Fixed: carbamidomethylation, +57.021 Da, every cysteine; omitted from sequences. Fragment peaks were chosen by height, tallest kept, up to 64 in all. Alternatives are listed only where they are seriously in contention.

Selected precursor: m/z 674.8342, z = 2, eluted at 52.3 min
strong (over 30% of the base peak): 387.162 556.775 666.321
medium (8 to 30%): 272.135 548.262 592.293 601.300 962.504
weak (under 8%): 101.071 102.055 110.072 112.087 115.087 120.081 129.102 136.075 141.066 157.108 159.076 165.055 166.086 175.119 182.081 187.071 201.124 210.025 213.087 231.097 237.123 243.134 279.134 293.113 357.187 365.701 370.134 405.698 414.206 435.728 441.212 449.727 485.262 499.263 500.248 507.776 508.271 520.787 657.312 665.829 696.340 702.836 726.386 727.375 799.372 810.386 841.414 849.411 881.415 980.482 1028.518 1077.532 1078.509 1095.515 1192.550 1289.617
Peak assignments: 166.086 y1 +F; 237.123 y2 +A; 849.411 y8; 962.504 y9 +I; 1077.532 y10 +D; 1192.550 y11 +D; 272.135 b2 +RD; 387.162 b3 +D; 500.248 b4 +I; 357.187 b6^2 +GR; 414.206 b7^2 +N; 449.727 b8^2 +A; 499.263 b9^2 +V; 556.775 b10^2 +D; 592.293 b11^2 +A; 370.134 b3-17; 696.340 b6-17; 810.386 b7-17; 405.698 b7-17^2; 881.415 b8-17; 441.212 b8-17^2; 980.482 b9-17; 1095.515 b10-17; 548.262 b10-17^2; 665.829 p-18^2; 666.321 p-17^2; 159.076 internal DA-28; 187.071 internal DA; 112.087 imm(R-17); 120.081 imm(F)
Possible sequences:
#1 RDDIGRNAVDAF, high, 99%
PTMs: none; Chemical formula: C56H89N19O20; Calculated monoisotopic mass: 1347.6531 Da; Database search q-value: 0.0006; Species: Homo sapiens

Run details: Species: Homo sapiens. Sample details: material: prefrontal cortex, sarkosyl-insoluble filament extract; clinical group: FTLD-TDP type C; extract: sarkosyl-insoluble, chymotrypsin digest; fraction: 1. Digestion: chymotrypsin. Spectra were acquired by HCD fragmentation; the instrument was Q Exactive Plus.